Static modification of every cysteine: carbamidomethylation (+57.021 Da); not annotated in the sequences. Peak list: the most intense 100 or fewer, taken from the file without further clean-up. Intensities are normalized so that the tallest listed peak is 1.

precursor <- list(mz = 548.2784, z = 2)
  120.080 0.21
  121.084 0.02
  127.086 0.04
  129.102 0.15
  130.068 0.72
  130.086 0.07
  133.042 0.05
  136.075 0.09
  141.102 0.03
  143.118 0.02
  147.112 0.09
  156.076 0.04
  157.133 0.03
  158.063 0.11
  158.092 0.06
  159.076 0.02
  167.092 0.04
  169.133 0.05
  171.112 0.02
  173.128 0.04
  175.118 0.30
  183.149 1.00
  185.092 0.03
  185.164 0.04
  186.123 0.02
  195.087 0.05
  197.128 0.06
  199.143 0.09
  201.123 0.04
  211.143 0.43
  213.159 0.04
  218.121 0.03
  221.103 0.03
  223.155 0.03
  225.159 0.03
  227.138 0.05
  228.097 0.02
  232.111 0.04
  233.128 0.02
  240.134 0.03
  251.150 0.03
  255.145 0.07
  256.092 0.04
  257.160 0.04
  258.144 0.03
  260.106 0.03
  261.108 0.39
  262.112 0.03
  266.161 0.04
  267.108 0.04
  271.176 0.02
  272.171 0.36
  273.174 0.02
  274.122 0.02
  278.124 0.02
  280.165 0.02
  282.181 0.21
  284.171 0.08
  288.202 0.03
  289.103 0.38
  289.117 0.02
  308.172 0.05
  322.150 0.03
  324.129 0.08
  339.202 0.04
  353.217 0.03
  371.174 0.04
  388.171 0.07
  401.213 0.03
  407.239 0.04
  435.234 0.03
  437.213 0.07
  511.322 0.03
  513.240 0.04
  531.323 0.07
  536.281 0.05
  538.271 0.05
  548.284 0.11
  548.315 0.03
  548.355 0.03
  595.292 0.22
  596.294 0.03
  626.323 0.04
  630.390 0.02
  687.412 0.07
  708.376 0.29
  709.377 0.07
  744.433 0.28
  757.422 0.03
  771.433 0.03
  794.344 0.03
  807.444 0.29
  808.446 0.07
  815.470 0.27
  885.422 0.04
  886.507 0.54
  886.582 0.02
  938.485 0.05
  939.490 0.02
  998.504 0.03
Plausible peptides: {"PLCVIGGDHK": "fair, 75%"}
Identified fragments:
ion	m/z
y1-H2O	129.102
y1-NH3	130.086
immonium C(cam)	133.042
y1	147.112
a2	183.149
b2	211.143
y2-H2O	266.161
y2	284.171
b3	371.174
y5	513.240
p(2+)	548.284
y6	626.323
y8	885.422
y9	998.504

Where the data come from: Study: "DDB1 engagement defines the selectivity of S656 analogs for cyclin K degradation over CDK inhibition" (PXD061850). Sample origin: Homo sapiens. The sample: strain: OCI-AML5; material: cells. enzyme=trypsin. Instrument: Q Exactive HF, HCD.